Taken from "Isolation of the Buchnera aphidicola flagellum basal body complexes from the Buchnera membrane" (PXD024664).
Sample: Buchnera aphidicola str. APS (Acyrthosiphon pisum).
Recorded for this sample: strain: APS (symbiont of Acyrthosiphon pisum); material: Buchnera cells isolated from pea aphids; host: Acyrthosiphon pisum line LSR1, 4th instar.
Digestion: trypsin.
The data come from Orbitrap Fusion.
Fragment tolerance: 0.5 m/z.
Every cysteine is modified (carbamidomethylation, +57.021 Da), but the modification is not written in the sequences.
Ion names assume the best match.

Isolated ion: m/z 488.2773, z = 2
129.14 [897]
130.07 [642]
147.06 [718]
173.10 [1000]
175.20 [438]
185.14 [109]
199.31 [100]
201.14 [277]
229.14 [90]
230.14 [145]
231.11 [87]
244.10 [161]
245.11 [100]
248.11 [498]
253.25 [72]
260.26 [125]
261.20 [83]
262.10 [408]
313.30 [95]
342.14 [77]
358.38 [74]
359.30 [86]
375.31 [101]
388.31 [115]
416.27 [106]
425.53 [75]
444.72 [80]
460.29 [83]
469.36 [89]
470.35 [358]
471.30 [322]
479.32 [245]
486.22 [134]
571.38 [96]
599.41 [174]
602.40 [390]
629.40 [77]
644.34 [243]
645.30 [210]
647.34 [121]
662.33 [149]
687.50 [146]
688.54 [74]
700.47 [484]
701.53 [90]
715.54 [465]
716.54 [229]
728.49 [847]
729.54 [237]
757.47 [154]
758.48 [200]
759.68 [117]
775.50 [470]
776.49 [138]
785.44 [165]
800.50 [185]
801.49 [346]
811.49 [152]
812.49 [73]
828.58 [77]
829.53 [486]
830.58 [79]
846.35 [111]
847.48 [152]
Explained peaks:
ion	m/z
y1-H2O	129.14
y1	147.06
a2	173.10
b2	201.14
y2	248.11
y6++	388.31
b4	470.35
precursor-H2O++	479.32
a5	571.38
b5	599.41
y5-H2O	644.34
y5	662.33
b6	728.49
b6 isotope	729.54
y6-H2O	757.47
y6-NH3	758.48
y6-NH3 isotope	759.68
y6	775.50
y6 isotope	776.49
b7-H2O	811.49
b7	829.53
b7 isotope	830.58
Shortlist:
1. SLLREETK (prob. 0.99)
Chemical formula: C41H74N12O15; Explained intensity: 51%; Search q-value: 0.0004; Source protein: DNA-directed RNA polymerase subunit beta (rpoB, P57146); Protein positions: 408-415; Precursor neutral mass: 974.540 Da